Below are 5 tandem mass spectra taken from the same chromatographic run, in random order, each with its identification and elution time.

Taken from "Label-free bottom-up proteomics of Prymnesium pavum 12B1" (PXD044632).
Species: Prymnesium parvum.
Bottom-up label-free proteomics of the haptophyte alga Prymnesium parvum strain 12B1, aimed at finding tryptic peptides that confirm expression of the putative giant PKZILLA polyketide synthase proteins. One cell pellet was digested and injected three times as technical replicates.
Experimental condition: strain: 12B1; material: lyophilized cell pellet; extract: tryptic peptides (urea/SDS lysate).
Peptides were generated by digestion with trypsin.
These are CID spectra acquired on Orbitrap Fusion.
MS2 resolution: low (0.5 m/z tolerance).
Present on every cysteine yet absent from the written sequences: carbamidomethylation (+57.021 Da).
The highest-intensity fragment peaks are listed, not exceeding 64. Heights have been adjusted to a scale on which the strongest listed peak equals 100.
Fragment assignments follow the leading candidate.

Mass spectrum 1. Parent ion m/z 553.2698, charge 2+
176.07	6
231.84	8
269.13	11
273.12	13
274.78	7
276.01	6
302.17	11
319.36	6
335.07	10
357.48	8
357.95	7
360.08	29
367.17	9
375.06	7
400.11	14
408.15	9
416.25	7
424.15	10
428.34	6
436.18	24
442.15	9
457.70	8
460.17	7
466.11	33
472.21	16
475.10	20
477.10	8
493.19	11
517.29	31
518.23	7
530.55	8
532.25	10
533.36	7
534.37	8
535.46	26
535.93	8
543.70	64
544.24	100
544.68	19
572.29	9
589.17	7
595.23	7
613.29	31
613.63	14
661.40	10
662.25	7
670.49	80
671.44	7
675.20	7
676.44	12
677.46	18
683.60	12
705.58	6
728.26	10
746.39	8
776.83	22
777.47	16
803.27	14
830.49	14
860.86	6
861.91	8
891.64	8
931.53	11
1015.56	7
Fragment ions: [(360.08, "y3"), (613.29, "y6"), (670.49, "y7"), (466.11, "y10^2"), (436.18, "b5"), (493.19, "b6"), (746.39, "b9"), (803.27, "b10"), (442.15, "y4-NH3"), (595.23, "y6-H2O"), (475.10, "b6-H2O"), (532.25, "b7-H2O"), (728.26, "b9-H2O"), (408.15, "a5"), (931.53, "y10 or b11"), (544.24, "p-H2O^2"), (671.44, "y7 isotope")]
Sequences that fit: {"SSGGFGGPVGQR": "firm"}
RT (min): 34.3

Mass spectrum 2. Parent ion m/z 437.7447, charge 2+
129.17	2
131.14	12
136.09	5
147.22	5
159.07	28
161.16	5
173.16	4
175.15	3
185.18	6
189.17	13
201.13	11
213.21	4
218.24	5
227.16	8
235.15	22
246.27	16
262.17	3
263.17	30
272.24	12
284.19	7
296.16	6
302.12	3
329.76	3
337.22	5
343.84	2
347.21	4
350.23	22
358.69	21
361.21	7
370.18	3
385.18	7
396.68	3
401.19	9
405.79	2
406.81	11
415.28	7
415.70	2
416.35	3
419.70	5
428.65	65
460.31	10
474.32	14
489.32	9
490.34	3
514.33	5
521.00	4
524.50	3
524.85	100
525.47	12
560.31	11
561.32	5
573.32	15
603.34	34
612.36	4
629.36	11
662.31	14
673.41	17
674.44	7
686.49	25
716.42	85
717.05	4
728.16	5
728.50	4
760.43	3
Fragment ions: [(147.22, "y1"), (246.27, "y2"), (361.21, "y3"), (474.32, "y4"), (603.34, "y5"), (716.42, "y6"), (358.69, "y6^2"), (159.07, "b2"), (272.24, "b3"), (401.19, "b4"), (514.33, "b5"), (629.36, "b6"), (728.50, "b7"), (129.17, "y1-H2O"), (131.14, "a2"), (428.65, "p-H2O^2")]
Sequences that fit: {"SALELDVK": "firm"}
RT (min): 54.5

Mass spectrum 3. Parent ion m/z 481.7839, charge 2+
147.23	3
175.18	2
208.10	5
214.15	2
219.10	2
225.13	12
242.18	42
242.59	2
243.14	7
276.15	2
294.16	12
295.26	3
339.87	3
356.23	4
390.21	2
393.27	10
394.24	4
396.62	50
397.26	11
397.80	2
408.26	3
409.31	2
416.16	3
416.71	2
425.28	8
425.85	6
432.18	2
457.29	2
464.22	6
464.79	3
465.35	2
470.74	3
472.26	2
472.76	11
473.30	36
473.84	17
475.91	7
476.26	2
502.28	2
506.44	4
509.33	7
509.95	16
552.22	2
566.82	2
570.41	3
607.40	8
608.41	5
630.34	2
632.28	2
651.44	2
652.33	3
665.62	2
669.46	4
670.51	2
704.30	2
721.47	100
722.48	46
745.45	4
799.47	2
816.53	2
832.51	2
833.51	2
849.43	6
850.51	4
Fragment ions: [(147.23, "y1"), (294.16, "y2"), (393.27, "y3"), (506.44, "y4"), (607.40, "y5"), (721.47, "y6"), (849.43, "y7"), (425.28, "y7^2"), (242.18, "b2"), (356.23, "b3"), (457.29, "b4"), (570.41, "b5"), (669.46, "b6"), (816.53, "b7"), (832.51, "y7-NH3"), (225.13, "b2-NH3"), (652.33, "b6-NH3"), (799.47, "b7-NH3"), (214.15, "a2"), (472.76, "p-H2O^2"), (394.24, "y3 isotope"), (670.51, "b6 isotope"), (722.48, "y6 isotope"), (850.51, "y7 isotope")]
Sequences that fit: {"LQNTIVFK": "firm"}
RT (min): 57.2

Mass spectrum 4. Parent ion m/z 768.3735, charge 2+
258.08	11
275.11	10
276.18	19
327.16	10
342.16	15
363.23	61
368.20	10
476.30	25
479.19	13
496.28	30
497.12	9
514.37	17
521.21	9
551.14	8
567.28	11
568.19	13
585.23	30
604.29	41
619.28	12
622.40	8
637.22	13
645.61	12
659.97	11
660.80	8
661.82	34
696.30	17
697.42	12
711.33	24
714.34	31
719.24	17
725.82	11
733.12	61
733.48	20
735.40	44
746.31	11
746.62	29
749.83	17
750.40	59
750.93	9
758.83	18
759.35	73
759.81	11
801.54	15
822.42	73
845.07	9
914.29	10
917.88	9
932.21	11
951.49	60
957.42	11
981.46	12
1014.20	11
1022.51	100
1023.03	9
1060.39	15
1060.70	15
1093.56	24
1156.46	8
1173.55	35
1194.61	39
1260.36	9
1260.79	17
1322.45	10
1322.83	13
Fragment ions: [(276.18, "y2"), (363.23, "y3"), (476.30, "y4"), (604.29, "y5"), (735.40, "y6"), (822.42, "y7"), (951.49, "y8"), (1022.51, "y9"), (1093.56, "y10"), (1194.61, "y11"), (661.82, "y12^2"), (711.33, "y13^2"), (342.16, "b3"), (514.37, "b5"), (585.23, "b6"), (714.34, "b7"), (1060.39, "b10"), (1173.55, "b11"), (496.28, "b5-H2O"), (567.28, "b6-H2O"), (696.30, "b7-H2O"), (1156.46, "b11-NH3"), (759.35, "p-H2O^2"), (497.12, "b5-H2O isotope")]
Sequences that fit: {"NVQTAAESMQLSTR": "firm"}
RT (min): 61.3

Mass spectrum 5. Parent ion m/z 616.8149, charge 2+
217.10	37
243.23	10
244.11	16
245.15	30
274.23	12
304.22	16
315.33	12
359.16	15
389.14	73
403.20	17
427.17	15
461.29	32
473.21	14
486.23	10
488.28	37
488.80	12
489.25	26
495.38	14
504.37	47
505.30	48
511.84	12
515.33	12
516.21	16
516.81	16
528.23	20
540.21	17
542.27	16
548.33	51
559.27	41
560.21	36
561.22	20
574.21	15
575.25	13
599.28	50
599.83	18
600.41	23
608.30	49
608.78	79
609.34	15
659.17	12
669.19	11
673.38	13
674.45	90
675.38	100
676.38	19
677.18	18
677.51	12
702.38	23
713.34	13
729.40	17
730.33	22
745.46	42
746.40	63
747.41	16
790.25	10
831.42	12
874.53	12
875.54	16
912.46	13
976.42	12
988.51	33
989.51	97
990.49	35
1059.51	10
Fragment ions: [(304.22, "y2"), (403.20, "y3"), (504.37, "y4"), (674.45, "y6"), (745.46, "y7"), (874.53, "y8"), (988.51, "y9"), (245.15, "b2"), (359.16, "b3"), (488.28, "b4"), (559.27, "b5"), (729.40, "b7"), (542.27, "b5-NH3"), (599.28, "b6-NH3"), (912.46, "b9-NH3"), (217.10, "a2"), (608.30, "p-H2O^2")]
Sequences that fit: {"MINEAGLTVER": "firm"}
RT (min): 59.4